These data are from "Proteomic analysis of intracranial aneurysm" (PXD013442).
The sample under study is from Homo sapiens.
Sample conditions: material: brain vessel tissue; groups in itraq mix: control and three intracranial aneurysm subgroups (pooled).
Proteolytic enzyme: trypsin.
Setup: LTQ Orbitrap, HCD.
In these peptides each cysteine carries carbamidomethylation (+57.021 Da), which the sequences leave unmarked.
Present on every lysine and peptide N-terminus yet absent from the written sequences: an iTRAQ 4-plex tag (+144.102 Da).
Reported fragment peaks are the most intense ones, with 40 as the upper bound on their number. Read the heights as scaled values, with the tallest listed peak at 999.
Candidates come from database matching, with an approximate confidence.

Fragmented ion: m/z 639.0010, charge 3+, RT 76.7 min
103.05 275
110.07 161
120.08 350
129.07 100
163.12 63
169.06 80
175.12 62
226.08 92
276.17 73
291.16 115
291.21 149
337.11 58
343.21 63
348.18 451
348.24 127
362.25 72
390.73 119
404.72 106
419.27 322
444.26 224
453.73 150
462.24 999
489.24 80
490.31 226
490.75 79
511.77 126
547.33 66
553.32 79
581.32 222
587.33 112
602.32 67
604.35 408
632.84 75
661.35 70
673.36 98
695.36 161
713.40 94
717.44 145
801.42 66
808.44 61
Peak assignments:
ion	m/z
y1	175.12
y4	489.24
y5	602.32
y6	673.36
b5	713.40
y7	801.42
Matches:
1) RDSPIQCIQAIAENR 0.90
PTMs: only the fixed ones; Formula: C76[13C]3H135N26[15N]O26S; Error: -2.7 ppm; Explained intensity: 7%; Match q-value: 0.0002; Organism: Homo sapiens; Residues the ladder does not order: R1-I5, Q6-I8, A12-N14